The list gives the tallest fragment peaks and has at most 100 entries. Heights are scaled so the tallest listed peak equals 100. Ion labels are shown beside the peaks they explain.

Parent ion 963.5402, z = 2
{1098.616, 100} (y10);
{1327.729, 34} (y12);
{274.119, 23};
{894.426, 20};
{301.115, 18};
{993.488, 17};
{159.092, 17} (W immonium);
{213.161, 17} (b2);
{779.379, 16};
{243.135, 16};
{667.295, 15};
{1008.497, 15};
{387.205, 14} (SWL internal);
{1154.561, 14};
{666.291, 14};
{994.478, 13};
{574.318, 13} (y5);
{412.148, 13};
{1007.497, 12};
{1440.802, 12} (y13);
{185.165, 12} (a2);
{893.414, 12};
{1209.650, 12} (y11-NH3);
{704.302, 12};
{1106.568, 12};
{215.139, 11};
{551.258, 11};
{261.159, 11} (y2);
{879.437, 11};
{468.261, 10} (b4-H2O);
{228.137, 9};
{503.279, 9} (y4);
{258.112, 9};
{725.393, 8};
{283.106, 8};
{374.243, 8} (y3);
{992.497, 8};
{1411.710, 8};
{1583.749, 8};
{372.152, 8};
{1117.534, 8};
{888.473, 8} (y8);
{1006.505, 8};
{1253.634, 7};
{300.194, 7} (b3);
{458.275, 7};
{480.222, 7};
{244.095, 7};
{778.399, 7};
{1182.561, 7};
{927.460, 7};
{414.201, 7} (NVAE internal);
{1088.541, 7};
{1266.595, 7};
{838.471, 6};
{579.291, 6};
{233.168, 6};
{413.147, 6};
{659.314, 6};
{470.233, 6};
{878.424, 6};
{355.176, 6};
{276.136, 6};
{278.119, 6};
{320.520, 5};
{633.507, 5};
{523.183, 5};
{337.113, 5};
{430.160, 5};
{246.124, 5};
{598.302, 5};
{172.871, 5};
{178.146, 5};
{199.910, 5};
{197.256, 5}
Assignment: LVSWLTQPLTNVAEINK [confident, 99%]
Mods: none; Formula: C88H144N22O26; Mass error: +1.9 ppm; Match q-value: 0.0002; Residues the ladder does not order: L1-V2, T6-Q7, P8-L9, T10-V12, N16-K17

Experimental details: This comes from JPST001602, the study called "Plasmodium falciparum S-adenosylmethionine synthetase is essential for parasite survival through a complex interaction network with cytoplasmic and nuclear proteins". Conditions of this sample: organism: Plasmodium falciparum; strain: NF54; extract: streptavidin pull-down of biotinylated proteins; method: nanoLC-MS/MS Orbitrap Exploris 480 DDA positive mode. Enzyme: trypsin. Fragmentation was done with HCD.